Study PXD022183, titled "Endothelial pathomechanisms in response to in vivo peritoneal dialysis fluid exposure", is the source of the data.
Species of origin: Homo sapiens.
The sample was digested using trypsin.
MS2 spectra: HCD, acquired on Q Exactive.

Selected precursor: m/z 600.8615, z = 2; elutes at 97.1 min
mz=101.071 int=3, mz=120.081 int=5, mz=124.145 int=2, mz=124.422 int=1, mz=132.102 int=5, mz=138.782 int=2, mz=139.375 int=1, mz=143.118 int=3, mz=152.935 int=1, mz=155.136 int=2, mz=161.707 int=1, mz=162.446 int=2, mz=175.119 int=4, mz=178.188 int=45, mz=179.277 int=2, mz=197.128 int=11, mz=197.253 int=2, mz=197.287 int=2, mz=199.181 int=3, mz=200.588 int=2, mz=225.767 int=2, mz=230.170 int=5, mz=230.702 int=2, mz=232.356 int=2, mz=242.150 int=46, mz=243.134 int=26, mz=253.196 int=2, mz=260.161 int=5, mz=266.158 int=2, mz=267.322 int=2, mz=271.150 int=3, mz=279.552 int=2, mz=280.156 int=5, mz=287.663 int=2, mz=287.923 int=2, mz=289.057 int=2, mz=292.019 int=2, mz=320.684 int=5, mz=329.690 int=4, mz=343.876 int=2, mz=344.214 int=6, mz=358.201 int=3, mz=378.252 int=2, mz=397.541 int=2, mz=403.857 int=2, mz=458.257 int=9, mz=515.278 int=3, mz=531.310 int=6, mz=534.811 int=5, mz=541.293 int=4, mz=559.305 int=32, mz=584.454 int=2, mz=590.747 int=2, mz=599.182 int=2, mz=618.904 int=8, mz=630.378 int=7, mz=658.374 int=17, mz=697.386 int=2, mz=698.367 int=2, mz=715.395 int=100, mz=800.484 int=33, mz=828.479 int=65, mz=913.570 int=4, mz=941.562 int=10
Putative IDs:
- [+229.1629]-NNTVGLIQL, probability 99%
Mods: a TMT 6/10/11-plex tag on the N-terminus; Calculated monoisotopic mass: 1199.7077 Da; Mass error: +0.6 ppm; Share of listed intensity explained: 71%; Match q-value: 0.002; Specificity: one end was not made by the enzyme; Order not shown by the fragments: none
Peak assignments: 101.071: imm Q, 132.102: y1, 230.170: cleaved tag, 242.150: y2-18, 243.134: y2-17, 260.161: y2, 344.214: b1, 458.257: b2, 531.310: a3, 541.293: b3-18, 559.305: b3, 630.378: a4, 658.374: b4, 697.386: b5-18, 698.367: b5-17, 715.395: b5, 800.484: a6, 828.479: b6, 913.570: a7, 941.562: b7